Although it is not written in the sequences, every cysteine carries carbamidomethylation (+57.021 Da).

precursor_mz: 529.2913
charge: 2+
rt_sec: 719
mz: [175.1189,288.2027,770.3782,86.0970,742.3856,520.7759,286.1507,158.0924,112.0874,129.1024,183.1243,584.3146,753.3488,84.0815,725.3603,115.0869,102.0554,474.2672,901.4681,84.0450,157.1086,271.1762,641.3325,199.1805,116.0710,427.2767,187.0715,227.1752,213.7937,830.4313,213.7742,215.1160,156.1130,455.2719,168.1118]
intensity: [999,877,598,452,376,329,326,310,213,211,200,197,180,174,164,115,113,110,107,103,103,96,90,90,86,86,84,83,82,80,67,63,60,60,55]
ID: RAQVEGELR
Match probability: 0.99
Also possible: none found
Modifications: none
Molecular formula: C43H76N16O15
Calculated mass: 1056.5676 Da
Cleavages seen: 7 of 8
Order not fixed by the main ion series: Q3-V4
Assignments:
  84.0450 E-H2O immonium
  86.0970 L/I immonium
  102.0554 E immonium
  112.0874 R-NH3 immonium
  157.1086 y1-H2O
  158.0924 y1-NH3
  175.1189 y1
  187.0715 internal EG
  271.1762 y2-NH3
  288.2027 y2
  427.2767 a4
  455.2719 b4
  474.2672 y4
  520.7759 parent-NH3²⁺
  584.3146 b5
  641.3325 b6
  742.3856 a7
  753.3488 b7-NH3
  770.3782 b7
  830.4313 y7
  901.4681 y8

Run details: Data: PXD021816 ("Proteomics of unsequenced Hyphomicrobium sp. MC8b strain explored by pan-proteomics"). The sample was obtained from Hyphomicrobium sp. MC8b. Recorded for this sample: strain: MC8b; material: cells; medium: mineral minimal medium; time: exponential phase; genome: PRJEB40967. Protein digestion was performed with trypsin. Measured on Q Exactive HF.